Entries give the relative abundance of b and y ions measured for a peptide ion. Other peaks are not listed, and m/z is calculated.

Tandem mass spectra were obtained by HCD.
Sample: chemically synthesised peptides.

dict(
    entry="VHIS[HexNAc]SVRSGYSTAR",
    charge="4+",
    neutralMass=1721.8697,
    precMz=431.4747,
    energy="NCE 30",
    masses=[175.119, 237.135, 246.156, 347.204, 350.219, 434.236, 449.230, 542.281, 654.321, 741.353],
    heights=[140, 999, 30, 30, 160, 70, 20, 110, 30, 90],
    ann=["y1", "b2", "y2", "y3", "b3", "y4", "y8 2+", "y10 2+", "y6", "y7"]
)

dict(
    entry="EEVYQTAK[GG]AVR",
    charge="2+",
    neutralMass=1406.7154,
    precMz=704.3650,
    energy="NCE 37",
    masses=[175.119, 259.092, 274.187, 345.224, 358.161, 525.788, 587.362, 658.399, 759.447, 887.506, 1050.569, 1149.637],
    heights=[270, 929, 80, 180, 150, 20, 170, 400, 999, 819, 939, 190],
    ann=["y1", "b2", "y2", "y3", "b3", "y8 2+", "y4", "y5", "y6", "y7", "y8", "y9"]
)

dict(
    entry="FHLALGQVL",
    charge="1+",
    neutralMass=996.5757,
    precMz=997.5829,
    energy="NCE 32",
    masses=[231.170, 285.135, 398.219, 469.256, 529.334, 582.340, 600.372, 639.361, 713.456, 767.420, 850.515, 866.488],
    heights=[20, 879, 999, 719, 20, 420, 30, 220, 20, 420, 40, 260],
    ann=["y2", "b2", "b3", "b4", "y5", "b5", "y6", "b6", "y7", "b7", "y8", "b8"]
)

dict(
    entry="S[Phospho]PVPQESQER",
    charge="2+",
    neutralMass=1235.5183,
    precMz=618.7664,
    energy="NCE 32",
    masses=[175.119, 265.058, 364.127, 437.207, 486.741, 519.252, 648.295, 776.353, 873.406, 972.474],
    heights=[20, 40, 260, 340, 10, 40, 60, 50, 999, 20],
    ann=["y1", "b2", "b3", "y7 2+", "y8 2+", "y4", "y5", "y6", "y7", "y8"]
)

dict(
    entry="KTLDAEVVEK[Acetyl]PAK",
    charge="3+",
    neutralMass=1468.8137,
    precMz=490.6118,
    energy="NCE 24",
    masses=[147.113, 218.150, 307.679, 315.203, 329.674, 357.213, 379.208, 406.747, 458.261, 485.308, 529.298, 614.351, 626.843, 658.341, 713.419, 757.409, 812.488, 856.477],
    heights=[140, 80, 40, 320, 60, 340, 70, 80, 60, 549, 200, 989, 10, 999, 759, 809, 170, 100],
    ann=["y1", "y2", "y5 2+", "y3", "b6 2+", "y6 2+", "b7 2+", "y7 2+", "b4", "y4", "b5", "y5", "b11 2+", "b6", "y6", "b7", "y7", "b8"]
)

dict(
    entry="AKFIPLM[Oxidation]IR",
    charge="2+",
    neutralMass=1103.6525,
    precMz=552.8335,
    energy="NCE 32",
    masses=[175.119, 200.139, 323.191, 347.208, 460.292, 517.315, 548.323, 645.375, 758.459, 905.528],
    heights=[30, 370, 50, 270, 140, 50, 20, 999, 240, 450],
    ann=["y1", "b2", "y5 2+", "b3", "b4", "y8 2+", "y4", "y5", "y6", "y7"]
)

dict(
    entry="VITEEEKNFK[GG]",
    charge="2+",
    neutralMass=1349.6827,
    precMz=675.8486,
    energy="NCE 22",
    masses=[213.160, 261.156, 314.207, 408.224, 443.250, 454.727, 519.249, 522.267, 569.772, 572.293, 626.314, 650.362, 701.335, 779.405, 829.430, 908.447, 943.473, 1037.490, 1090.542, 1138.537, 1251.622],
    heights=[420, 300, 110, 90, 50, 20, 30, 60, 809, 60, 150, 110, 50, 170, 30, 270, 90, 220, 240, 999, 10],
    ann=["b2", "y1", "b3", "y2", "b4", "y6 2+", "y7 2+", "y3", "y8 2+", "b5", "y9 2+", "y4", "b6", "y5", "b7", "y6", "b8", "y7", "b9", "y8", "y9"]
)

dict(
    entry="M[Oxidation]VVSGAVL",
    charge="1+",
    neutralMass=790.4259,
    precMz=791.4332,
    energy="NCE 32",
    masses=[231.170, 247.111, 346.180, 433.212, 446.261, 490.233, 561.270, 660.339],
    heights=[60, 629, 999, 90, 30, 110, 480, 140],
    ann=["y2", "b2", "b3", "b4", "y5", "b5", "b6", "b7"]
)

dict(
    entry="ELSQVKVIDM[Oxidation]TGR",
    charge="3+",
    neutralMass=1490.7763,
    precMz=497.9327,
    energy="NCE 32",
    masses=[175.119, 232.140, 240.615, 243.134, 298.129, 333.188, 354.671, 404.205, 458.225, 468.253, 480.223, 517.787, 557.293, 581.816, 595.250, 625.332, 681.874, 708.334, 784.456, 807.403, 935.498, 1034.566],
    heights=[110, 220, 50, 170, 70, 400, 50, 10, 10, 519, 579, 430, 40, 80, 999, 889, 60, 889, 60, 749, 250, 90],
    ann=["y1", "y2", "y4 2+", "b2", "y5 2+", "y3", "y6 2+", "y7 2+", "b4", "y8 2+", "y4", "y9 2+", "b5", "y10 2+", "y5", "y11 2+", "y12 2+", "y6", "b7", "y7", "y8", "y9"]
)

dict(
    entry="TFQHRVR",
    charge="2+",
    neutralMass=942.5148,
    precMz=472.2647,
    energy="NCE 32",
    masses=[175.119, 249.123, 274.187, 284.177, 335.675, 348.207, 377.182, 385.209, 421.741, 430.288, 514.241, 567.347, 670.342, 695.406, 769.410],
    heights=[999, 280, 240, 220, 30, 360, 90, 70, 380, 100, 30, 240, 370, 220, 210],
    ann=["y1", "b2", "y2", "y4 2+", "b5 2+", "y5 2+", "b3", "b6 2+", "y6 2+", "y3", "b4", "y4", "b5", "y5", "b6"]
)

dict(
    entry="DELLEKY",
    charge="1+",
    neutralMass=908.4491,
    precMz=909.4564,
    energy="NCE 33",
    masses=[245.077, 310.176, 358.161, 439.219, 471.245, 552.303, 600.288, 665.387, 728.383, 794.429],
    heights=[769, 430, 999, 150, 200, 90, 60, 60, 20, 30],
    ann=["b2", "y2", "b3", "y3", "b4", "y4", "b5", "y5", "b6", "y6"]
)

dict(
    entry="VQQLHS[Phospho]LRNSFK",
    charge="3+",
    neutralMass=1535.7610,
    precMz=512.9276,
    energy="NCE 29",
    masses=[147.113, 228.134, 294.181, 356.193, 382.724, 534.753, 591.295, 606.336, 655.324],
    heights=[709, 679, 579, 250, 360, 140, 260, 999, 150],
    ann=["y1", "b2", "y2", "b3", "y6 2+", "y8 2+", "y9 2+", "b5", "y10 2+"]
)